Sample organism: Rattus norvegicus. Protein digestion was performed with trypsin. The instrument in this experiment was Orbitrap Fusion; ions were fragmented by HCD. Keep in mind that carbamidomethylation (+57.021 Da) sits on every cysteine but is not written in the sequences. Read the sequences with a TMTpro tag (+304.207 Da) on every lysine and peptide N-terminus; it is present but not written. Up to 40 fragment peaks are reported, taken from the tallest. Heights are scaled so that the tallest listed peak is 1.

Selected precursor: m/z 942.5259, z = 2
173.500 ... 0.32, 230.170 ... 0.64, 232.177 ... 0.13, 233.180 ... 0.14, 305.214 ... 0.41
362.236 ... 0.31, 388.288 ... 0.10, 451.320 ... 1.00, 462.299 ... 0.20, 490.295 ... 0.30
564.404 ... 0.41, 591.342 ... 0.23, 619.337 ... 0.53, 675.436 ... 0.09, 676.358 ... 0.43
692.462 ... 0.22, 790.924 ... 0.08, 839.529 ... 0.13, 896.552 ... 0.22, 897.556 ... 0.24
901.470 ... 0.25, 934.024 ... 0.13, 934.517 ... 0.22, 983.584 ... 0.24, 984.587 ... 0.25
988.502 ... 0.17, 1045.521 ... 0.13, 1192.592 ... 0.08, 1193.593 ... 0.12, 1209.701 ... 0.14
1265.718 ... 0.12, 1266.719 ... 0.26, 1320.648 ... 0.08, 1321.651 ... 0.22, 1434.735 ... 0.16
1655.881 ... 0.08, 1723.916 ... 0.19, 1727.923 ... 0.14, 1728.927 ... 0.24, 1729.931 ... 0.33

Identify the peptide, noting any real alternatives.
1. GQEGPQSGFQLK | 99%

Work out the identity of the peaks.
305.214: tag ion, 362.236: b1, 451.320: y1, 462.299: a2, 490.295: b2, 564.404: y2, 591.342: a3, 619.337: b3, 675.436: y3-17, 676.358: b4, 692.462: y3, 839.529: y4, 896.552: y5, 897.556: y5 isotope, 901.470: b6, 983.584: y6, 984.587: y6 isotope, 988.502: b7, 1045.521: b8, 1192.592: b9, 1265.718: y9, 1320.648: b10

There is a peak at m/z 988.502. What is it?
m/z 988.502 is assigned as b7, that is, the first 7 residues (GQEGPQS), charge 1+.

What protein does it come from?
Ankyrin 3 (Ank3, A0ABK0M8U1), residues 2655 to 2666.

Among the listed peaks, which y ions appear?
y1, y2, y3, y4, y5, y6 and y9.